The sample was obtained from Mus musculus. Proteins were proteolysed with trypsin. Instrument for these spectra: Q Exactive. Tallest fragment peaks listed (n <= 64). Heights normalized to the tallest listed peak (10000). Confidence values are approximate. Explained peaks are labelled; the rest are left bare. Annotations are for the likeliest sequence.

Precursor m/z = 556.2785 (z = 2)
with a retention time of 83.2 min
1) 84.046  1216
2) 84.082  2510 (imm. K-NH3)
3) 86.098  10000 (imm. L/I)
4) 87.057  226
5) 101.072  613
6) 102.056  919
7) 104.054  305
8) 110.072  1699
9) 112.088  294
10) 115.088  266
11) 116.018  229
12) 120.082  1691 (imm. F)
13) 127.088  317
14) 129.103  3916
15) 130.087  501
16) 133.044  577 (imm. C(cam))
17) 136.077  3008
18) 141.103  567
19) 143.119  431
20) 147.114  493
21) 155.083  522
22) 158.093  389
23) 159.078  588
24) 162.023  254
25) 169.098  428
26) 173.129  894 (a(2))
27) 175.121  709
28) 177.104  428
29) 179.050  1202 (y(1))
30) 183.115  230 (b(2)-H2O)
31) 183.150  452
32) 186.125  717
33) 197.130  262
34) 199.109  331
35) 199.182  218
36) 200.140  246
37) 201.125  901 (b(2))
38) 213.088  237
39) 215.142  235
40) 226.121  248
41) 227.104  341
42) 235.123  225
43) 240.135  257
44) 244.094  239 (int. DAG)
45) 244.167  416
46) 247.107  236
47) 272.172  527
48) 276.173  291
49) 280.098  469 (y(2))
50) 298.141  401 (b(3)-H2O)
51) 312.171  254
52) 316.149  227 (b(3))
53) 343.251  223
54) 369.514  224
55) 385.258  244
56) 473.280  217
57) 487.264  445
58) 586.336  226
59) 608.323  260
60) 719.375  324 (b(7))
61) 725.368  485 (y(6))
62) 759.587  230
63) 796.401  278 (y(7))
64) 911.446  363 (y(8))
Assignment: LSDAGFKLTC[+57.0215]
Match probability: 0.75
Next best: something unlisted (prob. 0.25)
Neutral mass: 1110.542 Da